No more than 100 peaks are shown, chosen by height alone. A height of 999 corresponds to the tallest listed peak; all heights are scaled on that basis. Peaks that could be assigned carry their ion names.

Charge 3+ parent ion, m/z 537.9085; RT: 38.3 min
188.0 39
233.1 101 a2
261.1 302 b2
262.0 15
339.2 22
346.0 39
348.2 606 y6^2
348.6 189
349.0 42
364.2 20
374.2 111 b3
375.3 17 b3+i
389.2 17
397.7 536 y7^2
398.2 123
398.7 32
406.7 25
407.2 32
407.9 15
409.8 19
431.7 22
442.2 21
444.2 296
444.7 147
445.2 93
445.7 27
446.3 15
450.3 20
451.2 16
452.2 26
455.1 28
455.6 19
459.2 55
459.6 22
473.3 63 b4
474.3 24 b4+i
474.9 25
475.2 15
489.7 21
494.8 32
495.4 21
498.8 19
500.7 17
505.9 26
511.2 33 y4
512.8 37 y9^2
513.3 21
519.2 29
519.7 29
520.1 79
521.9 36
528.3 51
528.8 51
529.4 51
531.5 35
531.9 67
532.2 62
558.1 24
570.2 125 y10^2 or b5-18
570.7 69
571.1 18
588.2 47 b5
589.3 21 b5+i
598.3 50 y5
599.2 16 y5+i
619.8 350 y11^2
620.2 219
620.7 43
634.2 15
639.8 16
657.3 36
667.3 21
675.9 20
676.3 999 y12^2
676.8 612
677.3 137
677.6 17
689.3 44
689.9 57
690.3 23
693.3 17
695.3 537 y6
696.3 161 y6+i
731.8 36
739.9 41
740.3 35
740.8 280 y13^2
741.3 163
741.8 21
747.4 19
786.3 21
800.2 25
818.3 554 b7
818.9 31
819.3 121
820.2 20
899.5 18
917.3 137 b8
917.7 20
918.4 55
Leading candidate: MEIVDDDVPSFHAH
Assignment confidence: confident, 99%
Modified residues: none
Calculated mass: 1610.7035 Da
Explained intensity: 55%
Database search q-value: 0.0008
Source protein: Beta-crystallin B2 (Crybb2, P62696)
Location: 122-135
Neutral mass: 1610.704 Da
Peptide ends: one end was not made by the enzyme
Order taken from the database: F11-H14

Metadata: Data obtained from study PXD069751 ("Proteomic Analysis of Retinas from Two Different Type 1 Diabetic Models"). The sample under study is from Mus musculus. Sample details: material: retina. Proteolytic enzyme: trypsin. Fragmentation by CID; spectra measured on Orbitrap Eclipse. MS2 resolution: low (0.5 m/z tolerance).